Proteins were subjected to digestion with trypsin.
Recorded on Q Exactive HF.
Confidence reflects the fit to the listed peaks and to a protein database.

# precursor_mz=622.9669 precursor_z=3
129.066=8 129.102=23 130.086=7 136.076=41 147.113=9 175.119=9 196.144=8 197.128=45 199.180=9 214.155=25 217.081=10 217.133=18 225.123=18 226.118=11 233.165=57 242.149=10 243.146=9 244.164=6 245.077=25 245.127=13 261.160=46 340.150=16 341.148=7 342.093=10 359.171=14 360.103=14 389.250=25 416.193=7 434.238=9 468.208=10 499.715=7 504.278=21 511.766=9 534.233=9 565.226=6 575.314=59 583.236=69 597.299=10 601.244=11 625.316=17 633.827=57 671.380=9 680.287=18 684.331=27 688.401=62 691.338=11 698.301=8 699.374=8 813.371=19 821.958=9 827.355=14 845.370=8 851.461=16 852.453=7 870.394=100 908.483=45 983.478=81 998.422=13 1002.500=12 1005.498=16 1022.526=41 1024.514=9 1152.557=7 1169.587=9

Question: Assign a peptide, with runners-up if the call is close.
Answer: QLDEDPFNGYLADNKK, probability 98%

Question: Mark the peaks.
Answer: 129.10 is y1-H2O, 130.09 is y1-NH3, 136.08 is imm. Y, 147.11 is y1, 214.16 is a2, 217.08 is internal-DE-CO, 217.13 is internal-PF-CO, 225.12 is b2-NH3, 242.15 is b2, 243.15 is internal-NK, 245.08 is internal-DE, 245.13 is internal-PF, 340.15 is b3-NH3, 342.09 is internal-DED-H2O, 359.17 is internal-PFN, 360.10 is internal-DED, 389.25 is y3, 416.19 is internal-PFNG, 468.21 is b4-H2O, 504.28 is y4, 511.77 is y9^2+, 575.31 is y5, 583.24 is b5-H2O, 601.24 is b5, 625.32 is y11-NH3^2+, 633.83 is y11^2+, 680.29 is b6-H2O, 688.40 is y6, 691.34 is y12^2+, 698.30 is b6, 813.37 is y14^2+, 827.36 is b7-H2O, 845.37 is b7, 851.46 is y7, 908.48 is y8, 998.42 is b9-H2O, 1005.50 is y9-NH3, 1022.53 is y9, 1152.56 is y10-NH3, 1169.59 is y10